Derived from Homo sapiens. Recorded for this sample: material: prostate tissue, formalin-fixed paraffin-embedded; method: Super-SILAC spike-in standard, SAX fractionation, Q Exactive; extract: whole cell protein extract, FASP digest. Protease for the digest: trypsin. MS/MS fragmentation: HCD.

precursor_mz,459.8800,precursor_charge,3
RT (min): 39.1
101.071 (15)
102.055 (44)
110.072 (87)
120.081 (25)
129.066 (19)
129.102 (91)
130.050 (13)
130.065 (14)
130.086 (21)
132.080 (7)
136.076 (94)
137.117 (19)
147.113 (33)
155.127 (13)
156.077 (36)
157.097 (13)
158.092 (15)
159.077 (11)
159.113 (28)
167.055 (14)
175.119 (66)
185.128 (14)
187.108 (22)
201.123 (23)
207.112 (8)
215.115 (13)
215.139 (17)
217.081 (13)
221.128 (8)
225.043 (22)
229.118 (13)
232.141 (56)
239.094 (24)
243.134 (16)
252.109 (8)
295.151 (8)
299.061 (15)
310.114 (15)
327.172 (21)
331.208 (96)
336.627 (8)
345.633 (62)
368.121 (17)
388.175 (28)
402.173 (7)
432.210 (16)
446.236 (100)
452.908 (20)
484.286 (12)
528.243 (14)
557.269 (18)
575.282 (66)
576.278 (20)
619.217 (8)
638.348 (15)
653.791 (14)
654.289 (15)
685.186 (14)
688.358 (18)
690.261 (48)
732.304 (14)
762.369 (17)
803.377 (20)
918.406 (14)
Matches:
#1 AGGHHN[Deamidated]DLEDVGR [90%]
PTMs: deamidation on N6; Theoretical neutral mass: 1376.6069 Da; Precursor mass error: +8.2 ppm; Share of listed intensity explained: 60%; Source protein: Alanine--tRNA ligase, mitochondrial (AARS2, Q5JTZ9); Residues: 111-123; Protein's organism: Homo sapiens
Identified fragments:
101.071 (15) a_2
102.055 (44) imm. E
110.072 (87) imm. H
120.081 (25) unassigned
129.066 (19) b_2
129.102 (91) internal VG-CO
130.050 (13) unassigned
130.065 (14) unassigned
130.086 (21) unassigned
132.080 (7) unassigned
136.076 (94) unassigned
137.117 (19) unassigned
147.113 (33) unassigned
155.127 (13) unassigned
156.077 (36) unassigned
157.097 (13) internal VG
158.092 (15) a_3
159.077 (11) unassigned
159.113 (28) unassigned
167.055 (14) unassigned
175.119 (66) y_1
185.128 (14) unassigned
187.108 (22) unassigned
201.123 (23) internal DL-CO
207.112 (8) unassigned
215.115 (13) y_2-NH3
215.139 (17) internal LE-CO
217.081 (13) unassigned
221.128 (8) unassigned
225.043 (22) unassigned
229.118 (13) internal DL
232.141 (56) y_2
239.094 (24) unassigned
243.134 (16) internal LE
252.109 (8) internal GGH
295.151 (8) unassigned
299.061 (15) unassigned
310.114 (15) unassigned
327.172 (21) unassigned
331.208 (96) y_3
336.627 (8) b_7-H2O++
345.633 (62) b_7++
368.121 (17) internal HN[Deamidated]D
388.175 (28) unassigned
402.173 (7) b_8++
432.210 (16) unassigned
446.236 (100) y_4
452.908 (20) unassigned
484.286 (12) unassigned
528.243 (14) y_9++
557.269 (18) y_5-H2O
575.282 (66) y_5
576.278 (20) unassigned
619.217 (8) unassigned
638.348 (15) unassigned
653.791 (14) y_12++
654.289 (15) y_12++ isotope
685.186 (14) unassigned
688.358 (18) y_6
690.261 (48) b_7
732.304 (14) unassigned
762.369 (17) unassigned
803.377 (20) y_7
918.406 (14) y_8